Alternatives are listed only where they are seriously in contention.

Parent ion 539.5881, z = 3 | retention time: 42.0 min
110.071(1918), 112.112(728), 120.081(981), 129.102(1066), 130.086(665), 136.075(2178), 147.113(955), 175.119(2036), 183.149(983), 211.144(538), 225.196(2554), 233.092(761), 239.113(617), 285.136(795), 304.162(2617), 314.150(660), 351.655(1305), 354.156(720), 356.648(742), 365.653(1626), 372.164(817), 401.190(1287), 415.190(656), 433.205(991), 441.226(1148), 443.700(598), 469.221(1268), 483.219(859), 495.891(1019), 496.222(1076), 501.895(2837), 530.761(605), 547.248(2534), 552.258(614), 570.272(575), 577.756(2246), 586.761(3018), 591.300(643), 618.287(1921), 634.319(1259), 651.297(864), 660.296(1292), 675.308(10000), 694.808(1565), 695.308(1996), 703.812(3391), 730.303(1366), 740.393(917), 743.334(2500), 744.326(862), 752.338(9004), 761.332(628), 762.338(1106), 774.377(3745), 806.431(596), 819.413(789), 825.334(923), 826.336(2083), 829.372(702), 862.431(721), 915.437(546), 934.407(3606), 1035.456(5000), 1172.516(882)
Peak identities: y1 +R (175.119), y2 +E (304.162), y3 +E (433.205), y4 +N (547.248), y5 +A (618.287), y6 +G (675.308), y7 +V (774.377), y8 +C[+57.0215] (934.407), y9 +T (1035.456), y10 +H (1172.516), y10 2+ (586.761), y11 2+ +F (660.296), y12 2+ +S (703.812), y13 2+ +P (752.338), y13 3+ (501.895), b2 +LP (211.144), y10-H2O 2+ (577.756), y11-H2O 2+ (651.297), y12-H2O 2+ (694.808), y13-H2O 2+ (743.334), a2 (183.149), int(HT) (239.113), int(FH) (285.136), int(PSFH) (469.221), int(PSFHT) (570.272), int(PSFHTC[+57.0215]) (730.303), H immonium (110.071), F immonium (120.081), y12-H2O 2+ iso1 (695.308)
What it could be:
1. LPSFHTC[+57.0215]VGANEER, very high
Calculated monoisotopic mass: 1615.7413 Da; Precursor mass error: +0.7 ppm; Share of listed intensity explained: 67%; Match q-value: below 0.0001; Protein: monodehydroascorbate reductase (NADH) (KIW84_035069, A0A9D5B5F5); Residues: 62-75; Protein's organism: Pisum sativum; Measured neutral mass: 1615.742 Da; Stretches of unproven order: none

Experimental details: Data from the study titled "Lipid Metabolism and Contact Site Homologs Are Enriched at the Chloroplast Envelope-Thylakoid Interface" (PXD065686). Derived from Lathyrus oleraceus. Sample details: material: chloroplast membrane fraction; extract: sucrose gradient membrane fraction, in-gel tryptic digest. The peptides result from digestion with trypsin. Spectra were acquired on Orbitrap Eclipse.